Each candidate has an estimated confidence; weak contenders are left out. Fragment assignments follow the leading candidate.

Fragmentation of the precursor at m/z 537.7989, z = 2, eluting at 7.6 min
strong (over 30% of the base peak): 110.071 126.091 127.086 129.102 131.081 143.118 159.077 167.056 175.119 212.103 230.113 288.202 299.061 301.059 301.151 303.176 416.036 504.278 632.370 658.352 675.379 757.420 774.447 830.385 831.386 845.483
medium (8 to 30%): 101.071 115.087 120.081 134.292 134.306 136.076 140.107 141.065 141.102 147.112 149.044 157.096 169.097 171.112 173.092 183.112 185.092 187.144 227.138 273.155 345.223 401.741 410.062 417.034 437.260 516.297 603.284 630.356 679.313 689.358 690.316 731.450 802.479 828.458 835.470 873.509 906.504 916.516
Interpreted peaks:
175.119,y1
288.202,y2
504.278,y4
675.379,y5
774.447,y6
845.483,y7
916.516,y8
159.077,b2
230.113,b3
301.151,b4
658.352,b7
757.420,y6-NH3
828.458,y7-NH3
141.065,b2-H2O
212.103,b3-H2O
131.081,a2
273.155,a4
630.356,a7
Rank 1: ASAAVK(carb)SELR (highly likely, 90%)
Mods: carbamylation on K6; Elemental formula: C44H79N15O16; Intensity explained: 37%; Cleavages seen: 8 of 9; From protein: ABC transporter (cydCD, Q9ZBY5); Location: 85-94; Protein's organism: Streptomyces coelicolor; Order not shown by the fragments: A1-S2

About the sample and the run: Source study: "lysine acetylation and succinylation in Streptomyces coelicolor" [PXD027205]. The sample under study is from Streptomyces coelicolor. enzyme=trypsin. Fragmentation by HCD; spectra measured on Q Exactive HF-X.